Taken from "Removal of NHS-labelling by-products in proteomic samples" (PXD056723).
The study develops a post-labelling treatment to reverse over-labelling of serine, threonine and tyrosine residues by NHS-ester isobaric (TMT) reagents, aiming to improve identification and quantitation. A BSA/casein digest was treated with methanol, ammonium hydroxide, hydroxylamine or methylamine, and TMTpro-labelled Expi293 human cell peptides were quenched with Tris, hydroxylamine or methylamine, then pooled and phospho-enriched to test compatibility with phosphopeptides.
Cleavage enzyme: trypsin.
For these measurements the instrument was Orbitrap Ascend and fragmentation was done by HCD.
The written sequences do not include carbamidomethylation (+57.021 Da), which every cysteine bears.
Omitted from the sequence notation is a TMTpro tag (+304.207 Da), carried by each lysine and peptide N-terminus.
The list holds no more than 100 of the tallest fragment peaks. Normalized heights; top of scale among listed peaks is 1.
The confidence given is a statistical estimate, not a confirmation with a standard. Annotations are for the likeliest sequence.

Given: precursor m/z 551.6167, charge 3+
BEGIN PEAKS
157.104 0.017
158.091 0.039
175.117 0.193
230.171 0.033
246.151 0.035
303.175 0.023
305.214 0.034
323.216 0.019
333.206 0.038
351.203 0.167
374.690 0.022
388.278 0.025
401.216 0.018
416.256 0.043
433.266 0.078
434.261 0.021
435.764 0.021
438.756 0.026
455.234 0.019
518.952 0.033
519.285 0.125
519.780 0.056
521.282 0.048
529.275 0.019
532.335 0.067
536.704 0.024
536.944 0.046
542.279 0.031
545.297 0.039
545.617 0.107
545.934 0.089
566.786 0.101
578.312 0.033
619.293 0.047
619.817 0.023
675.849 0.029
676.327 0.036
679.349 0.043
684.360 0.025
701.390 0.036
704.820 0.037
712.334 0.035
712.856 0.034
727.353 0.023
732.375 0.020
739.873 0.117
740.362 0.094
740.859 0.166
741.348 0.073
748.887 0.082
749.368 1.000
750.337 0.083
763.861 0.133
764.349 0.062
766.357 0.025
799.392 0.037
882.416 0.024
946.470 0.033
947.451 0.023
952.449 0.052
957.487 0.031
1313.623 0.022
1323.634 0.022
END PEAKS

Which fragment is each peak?
158.091 y1-17; 175.117 y1; 303.175 y3; 305.214 whole tag; 351.203 y7(2+); 416.256 y4; 521.282 b2; 529.275 y10-18(2+); 545.617 prec-18(3+); 545.934 prec-17(3+); 566.786 y11(2+); 578.312 b3; 684.360 y7-17; 701.390 y7; 952.449 b6

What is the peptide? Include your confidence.
SEGNIM(+15.99)SPTLAGR - 95%

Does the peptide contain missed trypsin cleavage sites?
No, none.